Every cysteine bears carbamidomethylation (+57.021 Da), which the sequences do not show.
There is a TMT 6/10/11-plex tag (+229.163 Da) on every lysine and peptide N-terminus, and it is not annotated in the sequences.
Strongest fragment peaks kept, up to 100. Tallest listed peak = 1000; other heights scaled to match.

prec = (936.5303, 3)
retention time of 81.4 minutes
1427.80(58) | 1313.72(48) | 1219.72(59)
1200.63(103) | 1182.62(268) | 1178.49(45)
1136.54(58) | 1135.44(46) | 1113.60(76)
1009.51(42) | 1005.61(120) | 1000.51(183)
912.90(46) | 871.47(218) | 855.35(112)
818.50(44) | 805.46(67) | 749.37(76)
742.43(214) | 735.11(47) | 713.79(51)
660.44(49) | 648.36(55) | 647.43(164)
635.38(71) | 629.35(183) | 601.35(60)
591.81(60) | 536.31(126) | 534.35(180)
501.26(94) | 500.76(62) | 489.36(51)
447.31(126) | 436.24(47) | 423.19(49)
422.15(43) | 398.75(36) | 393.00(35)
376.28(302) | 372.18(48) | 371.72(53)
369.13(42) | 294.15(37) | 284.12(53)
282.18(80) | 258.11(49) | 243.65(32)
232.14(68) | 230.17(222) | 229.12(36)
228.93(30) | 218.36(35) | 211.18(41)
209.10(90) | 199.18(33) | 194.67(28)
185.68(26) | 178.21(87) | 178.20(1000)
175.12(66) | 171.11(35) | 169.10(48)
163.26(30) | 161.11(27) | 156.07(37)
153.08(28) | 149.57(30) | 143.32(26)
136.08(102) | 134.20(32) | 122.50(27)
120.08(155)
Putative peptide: EGGGVIEELSILYGGVGSTIISAK, probability 99%
Formula: C120[13C]8H213N27[15N]2O40; Error: -1.5 ppm; Organism: Mus musculus
What each peak is:
imm Y	136.08
tag ion	230.17
internal IEE	372.18
y1	376.28
y2	447.31
y3	534.35
y11-NH3(2+)	601.35
b5	629.35
y4	647.43
b6	742.43
b7	871.47
b8	1000.51
y8	1005.61
b9	1113.60
b10-H2O	1182.62
b10	1200.63
b11	1313.72

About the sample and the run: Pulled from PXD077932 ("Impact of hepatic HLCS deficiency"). Biological source: Mus musculus. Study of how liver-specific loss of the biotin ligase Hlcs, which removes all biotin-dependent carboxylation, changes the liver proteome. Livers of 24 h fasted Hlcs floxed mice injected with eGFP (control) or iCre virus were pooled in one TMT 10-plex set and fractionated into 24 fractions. Recorded for this sample: run type: fraction series; material: liver; genotype: Hlcs floxed; time: 24 h fasted; tmt mix: eGFP-injected control and iCre-injected Hlcs liver knockout; fraction: 10. The digest was prepared with trypsin. The mass spectrometer used was Orbitrap Fusion Lumos, with HCD as the fragmentation method.